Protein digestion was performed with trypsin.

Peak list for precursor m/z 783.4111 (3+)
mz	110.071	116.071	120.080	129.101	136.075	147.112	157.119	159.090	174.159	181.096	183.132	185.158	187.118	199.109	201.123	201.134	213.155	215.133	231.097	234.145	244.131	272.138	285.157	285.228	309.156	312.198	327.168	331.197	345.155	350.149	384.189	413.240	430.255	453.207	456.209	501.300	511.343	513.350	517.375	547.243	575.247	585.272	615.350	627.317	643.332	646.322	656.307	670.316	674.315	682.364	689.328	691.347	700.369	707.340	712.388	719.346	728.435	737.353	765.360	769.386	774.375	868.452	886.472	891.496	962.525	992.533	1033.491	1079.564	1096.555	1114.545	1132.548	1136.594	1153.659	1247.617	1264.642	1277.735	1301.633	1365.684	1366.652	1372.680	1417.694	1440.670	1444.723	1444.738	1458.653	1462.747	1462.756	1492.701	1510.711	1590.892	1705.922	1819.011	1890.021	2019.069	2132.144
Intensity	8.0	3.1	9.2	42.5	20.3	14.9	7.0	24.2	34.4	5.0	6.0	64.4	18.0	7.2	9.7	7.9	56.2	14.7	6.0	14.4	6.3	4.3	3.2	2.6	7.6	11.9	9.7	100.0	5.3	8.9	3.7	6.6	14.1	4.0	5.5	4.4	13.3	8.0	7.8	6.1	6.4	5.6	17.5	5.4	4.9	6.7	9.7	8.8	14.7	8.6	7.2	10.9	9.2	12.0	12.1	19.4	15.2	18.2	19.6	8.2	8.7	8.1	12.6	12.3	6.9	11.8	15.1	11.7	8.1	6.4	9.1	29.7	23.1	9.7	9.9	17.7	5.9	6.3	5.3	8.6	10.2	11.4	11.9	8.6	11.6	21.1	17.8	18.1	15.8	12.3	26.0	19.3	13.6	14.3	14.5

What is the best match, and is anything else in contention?
IVVTETGWPTQGSTYINAVPSK
Certainty: 99%

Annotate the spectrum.
y1-H2O	129.10
imm. Y	136.08
y1	147.11
imm. W	159.09
y2	234.15
internal-NAV	285.16
internal-PTQ-H2O	309.16
internal-PTQ	327.17
y3	331.20
internal-TGW	345.16
internal-PTQG	384.19
y4-NH3	413.24
y5	501.30
y6	615.35
b7-H2O	682.36
y7	728.44
b8-H2O	868.45
b8	886.47
y8	891.50
y9	992.53
y10	1079.56
y11	1136.59
y12-NH3	1247.62
y12	1264.64
y13	1365.68
y14-H2O	1444.74
y14	1462.76